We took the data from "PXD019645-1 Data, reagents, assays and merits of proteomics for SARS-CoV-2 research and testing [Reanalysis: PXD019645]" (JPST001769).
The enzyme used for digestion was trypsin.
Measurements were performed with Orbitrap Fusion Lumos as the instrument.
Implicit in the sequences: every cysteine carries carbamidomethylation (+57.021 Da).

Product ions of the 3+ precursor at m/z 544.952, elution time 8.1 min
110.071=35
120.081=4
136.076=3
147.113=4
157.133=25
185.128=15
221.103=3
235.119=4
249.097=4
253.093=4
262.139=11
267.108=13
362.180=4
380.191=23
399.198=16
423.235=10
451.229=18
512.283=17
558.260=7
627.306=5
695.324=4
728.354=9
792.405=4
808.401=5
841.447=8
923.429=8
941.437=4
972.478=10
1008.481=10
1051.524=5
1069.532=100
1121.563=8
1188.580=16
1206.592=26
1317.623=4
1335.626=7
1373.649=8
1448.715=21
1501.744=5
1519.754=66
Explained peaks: 1069.532 = y9; 1519.754 = y13; 110.071 = imm. H; 1206.592 = y10; 157.133 = a2; 380.191 = internal-LEH; 1448.715 = y12; 451.229 = internal-ALEH; 512.283 = y4; 399.198 = y3; 1188.580 = y10-18; 185.128 = b2; 267.108 = internal-EH; 262.139 = y2; 972.478 = y8; 728.354 = y6; 1121.563 = b10; 841.447 = y7; 1335.626 = y11; 558.260 = internal-PMLTD; 627.306 = y5; 1501.744 = y13-18; 1051.524 = y9-18; 362.180 = internal-LEH-18; 253.093 = internal-HD; 1317.623 = y11-18; 792.405 = b7; 147.113 = y1; 249.097 = internal-EH-18; 235.119 = internal-HP
What it could be:
  IALEHPMLTDIHDK: 0.50
  IALEHPMLTDLHDK: 0.50
The I/L forms fit the peaks equally well.